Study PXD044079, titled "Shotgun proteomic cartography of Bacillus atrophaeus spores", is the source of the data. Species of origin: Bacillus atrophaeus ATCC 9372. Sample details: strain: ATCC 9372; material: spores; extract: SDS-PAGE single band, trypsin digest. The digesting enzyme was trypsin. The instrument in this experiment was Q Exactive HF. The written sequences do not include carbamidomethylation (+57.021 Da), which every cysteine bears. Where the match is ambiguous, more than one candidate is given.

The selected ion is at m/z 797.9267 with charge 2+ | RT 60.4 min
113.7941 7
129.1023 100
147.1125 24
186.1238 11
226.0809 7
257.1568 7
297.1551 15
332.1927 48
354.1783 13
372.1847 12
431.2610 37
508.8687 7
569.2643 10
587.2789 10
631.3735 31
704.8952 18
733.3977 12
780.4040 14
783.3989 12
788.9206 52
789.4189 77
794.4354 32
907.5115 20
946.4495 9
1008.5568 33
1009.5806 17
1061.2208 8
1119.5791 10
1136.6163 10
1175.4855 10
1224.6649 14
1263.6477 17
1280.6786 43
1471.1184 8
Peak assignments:
* 147.1125 = y1
* 332.1927 = y3
* 431.2610 = y4
* 631.3735 = y6
* 794.4354 = y7
* 907.5115 = y8
* 1008.5568 = y9
* 1136.6163 = y10
* 1280.6786 = y12
* 704.8952 = y13^2
* 733.3977 = y14^2
* 372.1847 = b4
* 587.2789 = b6
* 1263.6477 = b12
* 129.1023 = y1-H2O
* 257.1568 = y2-H2O
* 1119.5791 = y10-NH3
* 297.1551 = b3-H2O
* 354.1783 = b4-H2O
* 569.2643 = b6-H2O
* 783.3989 = b8-H2O
* 946.4495 = b9-H2O
* 788.9206 = p-H2O^2
* 789.4189 = p-NH3^2
* 186.1238 = int GK
Possible identities:
#1 EGKGSQTLYSIVGQK (0.99)
Modified residues: none; Chemical formula: C69H115N19O24; Theoretical neutral mass: 1593.8362 Da; Mass error: +1.6 ppm; Bond coverage: 12 of 14; Organism: Bacillus atrophaeus; Precursor neutral mass: 1593.839 Da; Residues whose order the peaks leave open: S10-I11, G13-Q14